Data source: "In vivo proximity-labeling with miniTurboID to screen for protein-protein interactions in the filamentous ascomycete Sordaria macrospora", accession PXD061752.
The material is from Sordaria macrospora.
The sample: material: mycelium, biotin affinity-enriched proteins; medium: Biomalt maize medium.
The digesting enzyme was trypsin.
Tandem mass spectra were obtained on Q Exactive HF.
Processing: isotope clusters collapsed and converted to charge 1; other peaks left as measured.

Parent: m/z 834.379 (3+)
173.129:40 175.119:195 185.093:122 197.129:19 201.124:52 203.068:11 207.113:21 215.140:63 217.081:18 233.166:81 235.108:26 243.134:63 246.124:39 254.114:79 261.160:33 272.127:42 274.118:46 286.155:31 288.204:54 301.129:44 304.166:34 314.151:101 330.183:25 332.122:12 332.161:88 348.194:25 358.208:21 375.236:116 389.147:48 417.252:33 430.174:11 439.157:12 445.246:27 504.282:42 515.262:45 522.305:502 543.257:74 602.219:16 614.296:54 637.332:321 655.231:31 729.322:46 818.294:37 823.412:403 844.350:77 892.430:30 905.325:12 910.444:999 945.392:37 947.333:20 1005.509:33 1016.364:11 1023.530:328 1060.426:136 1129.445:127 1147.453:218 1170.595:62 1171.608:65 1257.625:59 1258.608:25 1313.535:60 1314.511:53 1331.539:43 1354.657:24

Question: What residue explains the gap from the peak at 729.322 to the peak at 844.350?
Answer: With a residue mass of 115.027, aspartate (D) matches the gap of 115.028.

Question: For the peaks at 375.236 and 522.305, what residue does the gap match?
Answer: The step is 147.069; phenylalanine (F) has residue mass 147.068 and matches it.

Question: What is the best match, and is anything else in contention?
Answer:
  IEYHADDTDSPSFLSWDFSLR: 99%

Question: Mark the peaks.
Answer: {"internal LS-CO": 173.129, "y1": 175.119, "internal SP": 185.093, "internal LS": 201.124, "internal DS": 203.068, "internal SF-CO": 207.113, "a2": 215.140, "internal DT": 217.081, "internal FL-CO": 233.166, "internal SF": 235.108, "b2": 243.134, "internal SW-CO": 246.124, "internal SPS-H2O": 254.114, "internal FL": 261.160, "internal SPS": 272.127, "internal SW": 274.118, "y2": 288.204, "internal YH": 301.129, "internal PSF-H2O": 314.151, "internal SFL-H2O": 330.183, "internal PSF": 332.161, "internal SFL": 348.194, "y3-NH3": 358.208, "y3": 375.236, "internal SWD": 389.147, "internal EYH": 430.174, "internal HADD": 439.157, "internal PSFL": 445.246, "a4": 515.262, "y4": 522.305, "b4": 543.257, "b5": 614.296, "y5": 637.332, "b6": 729.322, "y6": 823.412, "b7": 844.350, "y7-H2O": 892.430, "y7": 910.444, "b8": 945.392, "y8-H2O": 1005.509, "y8": 1023.530, "b9": 1060.426, "b10-H2O": 1129.445, "b10": 1147.453, "y9": 1170.595, "y9 isotope": 1171.608, "y10": 1257.625, "b12-H2O": 1313.535, "b12": 1331.539}

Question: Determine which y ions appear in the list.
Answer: y1, y2, y3, y4, y5, y6, y7, y8, y9 and y10.

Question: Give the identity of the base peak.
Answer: m/z 910.444 is labelled y7, which refers to the last 7 residues (SWDFSLR), charge 1+.

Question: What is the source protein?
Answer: Biotin carboxylase (SMACR_09567, A0A8S8ZG96), residues 1112 to 1132.